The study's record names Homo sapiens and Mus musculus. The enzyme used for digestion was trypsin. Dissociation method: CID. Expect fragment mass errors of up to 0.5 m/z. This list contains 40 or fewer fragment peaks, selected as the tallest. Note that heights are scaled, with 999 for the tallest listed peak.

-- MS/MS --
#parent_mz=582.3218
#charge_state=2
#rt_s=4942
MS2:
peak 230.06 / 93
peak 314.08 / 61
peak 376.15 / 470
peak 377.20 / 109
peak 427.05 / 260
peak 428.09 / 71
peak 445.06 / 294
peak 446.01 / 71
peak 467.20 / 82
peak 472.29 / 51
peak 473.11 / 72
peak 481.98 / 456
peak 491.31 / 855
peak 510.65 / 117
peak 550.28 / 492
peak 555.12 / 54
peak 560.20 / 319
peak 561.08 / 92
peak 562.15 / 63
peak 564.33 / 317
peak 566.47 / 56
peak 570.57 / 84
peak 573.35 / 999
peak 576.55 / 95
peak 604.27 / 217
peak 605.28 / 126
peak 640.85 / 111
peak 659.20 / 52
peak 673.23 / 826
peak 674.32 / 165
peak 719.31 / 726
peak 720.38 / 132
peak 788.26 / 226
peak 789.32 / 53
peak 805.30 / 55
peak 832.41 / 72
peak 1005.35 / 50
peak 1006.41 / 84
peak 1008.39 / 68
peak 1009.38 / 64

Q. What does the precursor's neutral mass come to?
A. Applying (m/z − 1.00728) × 2 yields 1162.629 Da.

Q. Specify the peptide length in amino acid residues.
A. It has 8 residues.

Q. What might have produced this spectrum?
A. [Acetyl]-TSTLDLDK[TMT6plex]
Match probability: 0.99

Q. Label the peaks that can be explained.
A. {"376.15": "y1", "491.31": "y2", "604.27": "y3", "719.31": "y4", "832.41": "y5", "467.20": "y6(2+)", "510.65": "y7(2+)", "445.06": "b4", "560.20": "b5", "673.23": "b6", "788.26": "b7", "473.11": "y2-H2O", "314.08": "b3-H2O", "427.05": "b4-H2O", "573.35": "parent-H2O(2+)", "377.20": "y1 isotope", "428.09": "b4-H2O isotope", "446.01": "b4 isotope", "561.08": "b5 isotope", "674.32": "b6 isotope", "720.38": "y4 isotope", "789.32": "b7 isotope"}

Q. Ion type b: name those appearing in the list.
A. b4, b5, b6 and b7.

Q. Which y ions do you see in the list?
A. y1, y2, y3, y4, y5, y6 and y7.